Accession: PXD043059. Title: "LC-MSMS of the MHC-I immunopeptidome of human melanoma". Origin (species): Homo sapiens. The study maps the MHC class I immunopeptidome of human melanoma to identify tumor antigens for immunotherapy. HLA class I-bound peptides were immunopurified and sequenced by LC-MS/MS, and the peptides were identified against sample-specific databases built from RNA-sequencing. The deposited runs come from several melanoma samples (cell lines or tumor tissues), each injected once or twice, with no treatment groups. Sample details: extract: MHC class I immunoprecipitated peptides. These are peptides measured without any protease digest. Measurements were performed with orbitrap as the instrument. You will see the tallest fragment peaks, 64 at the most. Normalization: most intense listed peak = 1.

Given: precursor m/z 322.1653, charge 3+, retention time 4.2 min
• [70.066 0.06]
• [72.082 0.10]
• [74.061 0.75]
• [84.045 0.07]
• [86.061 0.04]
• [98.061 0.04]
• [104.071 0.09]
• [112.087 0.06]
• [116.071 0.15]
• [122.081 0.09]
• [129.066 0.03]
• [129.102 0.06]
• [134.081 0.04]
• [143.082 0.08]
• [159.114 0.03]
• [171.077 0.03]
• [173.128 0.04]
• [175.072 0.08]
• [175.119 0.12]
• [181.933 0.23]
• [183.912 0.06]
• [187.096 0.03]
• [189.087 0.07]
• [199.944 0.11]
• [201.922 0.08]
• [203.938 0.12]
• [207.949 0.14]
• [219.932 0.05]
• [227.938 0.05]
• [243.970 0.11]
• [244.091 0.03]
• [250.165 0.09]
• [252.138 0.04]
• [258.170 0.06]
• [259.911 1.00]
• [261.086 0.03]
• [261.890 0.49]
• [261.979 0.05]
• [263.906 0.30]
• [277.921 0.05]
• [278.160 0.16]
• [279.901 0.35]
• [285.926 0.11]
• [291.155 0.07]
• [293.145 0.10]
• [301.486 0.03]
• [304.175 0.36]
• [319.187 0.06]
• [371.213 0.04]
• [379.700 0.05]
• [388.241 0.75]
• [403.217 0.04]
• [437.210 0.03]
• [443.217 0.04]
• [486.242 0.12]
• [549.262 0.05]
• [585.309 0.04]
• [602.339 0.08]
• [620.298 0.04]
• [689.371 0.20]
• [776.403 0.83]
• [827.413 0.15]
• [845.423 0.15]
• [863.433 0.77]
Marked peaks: 175.119: y1; 388.241: y3; 252.138: y4++; 602.339: y5; 689.371: y6; 776.403: y7; 863.433: y8; 189.087: b2; 371.213: y3-NH3; 486.242: y4-NH3; 585.309: y5-NH3; 379.700: y7-H2O++; 845.423: y8-H2O; 171.077: b2-H2O; 74.061: a1; 175.072: SS internal; 72.082: imm V; 112.087: imm R-NH3
Top candidate: TSSSVDGRR [0.99]
Elemental formula: C36H65N15O16
Mass error: +0.7 ppm
Intensity explained: 44%
Cleavages seen: 7 of 8
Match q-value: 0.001
Organism: Homo sapiens
Measured neutral mass: 963.474 Da
Order taken from the database: G7-R8